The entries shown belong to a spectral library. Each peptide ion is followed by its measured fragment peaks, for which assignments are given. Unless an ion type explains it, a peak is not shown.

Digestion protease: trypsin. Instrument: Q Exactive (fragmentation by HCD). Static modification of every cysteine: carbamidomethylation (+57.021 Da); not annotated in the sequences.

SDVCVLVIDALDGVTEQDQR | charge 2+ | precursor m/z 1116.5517
175.119,12 y(1)
260.107,15 int VC
302.135,11 b(3)
303.178,38 y(2)
373.190,14 int CVL
418.203,10 y(3)
462.166,25 b(4)
472.260,17 int VCVL
533.238,8 a(5)
546.263,17 y(4)
561.234,45 b(5)
646.326,10 a(6)
656.306,16 b(6)-18
674.318,63 b(6)
675.312,30 y(5)
755.374,10 b(7)-18
773.386,50 b(7)
776.353,50 y(6)
875.419,8 y(7)
886.472,16 b(8)
932.444,65 y(8)
1047.470,55 y(9)
1072.533,13 b(10)
1160.555,36 y(10)
1231.592,40 y(11)
1346.619,85 y(12)
1459.703,100 y(13)
1558.772,51 y(14)
1671.860,38 y(15)
Posterior probability: 0.99

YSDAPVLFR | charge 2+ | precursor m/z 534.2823
86.097,100 imm. L/I
120.081,20 imm. F
136.076,73 imm. Y
169.134,9 int PV-28
175.119,31 y(1)
197.129,10 int PV
223.108,18 a(2)
251.102,8 b(2)
366.130,13 b(3)
631.393,30 y(5)
702.432,12 y(6)
817.456,20 y(7)
904.487,14 y(8)
Posterior probability: 0.99

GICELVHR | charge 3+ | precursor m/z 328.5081
72.082,34 imm. V
86.097,56 imm. L/I
110.072,4 imm. H
133.043,16 imm. C(cam)
143.118,100 a(2)
171.113,9 b(2)
175.119,23 y(1)
262.086,16 int CE-28
290.081,18 int CE
312.179,21 y(2)
318.185,6 y(5)-18(2+)
398.201,7 y(6)-18(2+)
398.694,18 y(6)-17(2+)
403.165,9 int ICE
407.206,24 y(6)(2+)
411.247,18 y(3)
524.330,29 y(4)
653.373,7 y(5)
Posterior probability: 0.99